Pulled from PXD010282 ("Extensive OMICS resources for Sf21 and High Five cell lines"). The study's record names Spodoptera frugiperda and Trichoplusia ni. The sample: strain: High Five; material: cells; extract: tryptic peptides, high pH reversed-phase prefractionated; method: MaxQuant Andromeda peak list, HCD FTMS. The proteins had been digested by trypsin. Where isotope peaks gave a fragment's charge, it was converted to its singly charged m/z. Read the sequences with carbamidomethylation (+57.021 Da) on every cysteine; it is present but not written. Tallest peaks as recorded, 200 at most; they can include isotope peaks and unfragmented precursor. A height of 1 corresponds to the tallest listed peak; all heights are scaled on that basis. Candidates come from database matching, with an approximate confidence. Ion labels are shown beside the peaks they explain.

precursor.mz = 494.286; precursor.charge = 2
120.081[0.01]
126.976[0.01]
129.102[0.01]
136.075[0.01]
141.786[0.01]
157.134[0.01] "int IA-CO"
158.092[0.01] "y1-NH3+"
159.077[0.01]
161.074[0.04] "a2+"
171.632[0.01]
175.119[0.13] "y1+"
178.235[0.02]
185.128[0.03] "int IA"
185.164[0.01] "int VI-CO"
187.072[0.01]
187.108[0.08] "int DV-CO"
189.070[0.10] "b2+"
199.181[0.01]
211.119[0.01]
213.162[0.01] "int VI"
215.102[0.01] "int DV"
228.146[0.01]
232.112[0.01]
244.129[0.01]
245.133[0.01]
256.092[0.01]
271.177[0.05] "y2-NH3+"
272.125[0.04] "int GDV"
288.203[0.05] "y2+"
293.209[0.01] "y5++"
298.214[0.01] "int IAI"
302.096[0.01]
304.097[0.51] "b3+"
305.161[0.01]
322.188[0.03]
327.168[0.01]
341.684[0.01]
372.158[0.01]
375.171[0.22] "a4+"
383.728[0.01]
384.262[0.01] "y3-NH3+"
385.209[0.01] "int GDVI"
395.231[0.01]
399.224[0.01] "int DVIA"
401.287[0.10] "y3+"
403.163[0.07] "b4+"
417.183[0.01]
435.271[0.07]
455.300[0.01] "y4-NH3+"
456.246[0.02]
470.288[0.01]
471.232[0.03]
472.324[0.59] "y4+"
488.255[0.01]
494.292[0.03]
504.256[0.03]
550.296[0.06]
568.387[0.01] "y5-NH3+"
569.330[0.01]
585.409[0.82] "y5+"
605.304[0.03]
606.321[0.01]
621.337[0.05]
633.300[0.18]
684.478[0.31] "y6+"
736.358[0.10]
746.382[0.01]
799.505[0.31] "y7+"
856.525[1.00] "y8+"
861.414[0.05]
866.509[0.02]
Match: MGDVIAILR (confidence 0.99)
Chemical formula: C43H78N12O12S | Explained intensity: 82% | Precursor neutral mass: 986.557 Da